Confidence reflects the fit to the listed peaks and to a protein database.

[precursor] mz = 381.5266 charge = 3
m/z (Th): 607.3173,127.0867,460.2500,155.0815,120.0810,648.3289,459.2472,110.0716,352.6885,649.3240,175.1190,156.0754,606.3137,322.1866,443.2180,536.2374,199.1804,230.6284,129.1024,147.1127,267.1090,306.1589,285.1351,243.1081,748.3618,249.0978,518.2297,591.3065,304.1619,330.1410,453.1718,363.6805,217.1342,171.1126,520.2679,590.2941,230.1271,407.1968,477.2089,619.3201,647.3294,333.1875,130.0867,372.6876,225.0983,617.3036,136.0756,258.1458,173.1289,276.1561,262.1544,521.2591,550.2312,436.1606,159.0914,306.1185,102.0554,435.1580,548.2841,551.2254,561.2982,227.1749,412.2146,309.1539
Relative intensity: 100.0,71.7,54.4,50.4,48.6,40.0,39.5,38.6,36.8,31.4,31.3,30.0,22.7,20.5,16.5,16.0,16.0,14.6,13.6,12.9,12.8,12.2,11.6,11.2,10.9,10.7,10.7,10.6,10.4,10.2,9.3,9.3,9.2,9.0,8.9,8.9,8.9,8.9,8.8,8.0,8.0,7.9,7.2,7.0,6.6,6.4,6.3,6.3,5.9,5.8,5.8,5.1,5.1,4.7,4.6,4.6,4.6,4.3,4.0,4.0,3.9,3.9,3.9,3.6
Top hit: TGVHEALEMR
Match probability: 90%
PTMs: none
Chemical formula: C47H79N15O16S
Mass error: +2.6 ppm
From protein: Enolase 1 (ENO1, P00924)
Protein positions: 41-50
Neutral mass: 1141.558 Da
Peak annotations: imm(E) at 102.0554; imm(H) at 110.0716; y1 at 175.1190; b3 at 258.1458; y2 at 306.1589; y7^2+ at 443.2180; y9^2+ at 521.2591; y4 at 548.2841; y5 at 619.3201; y6 at 748.3618

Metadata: enzyme=trypsin. The fragments were produced by HCD.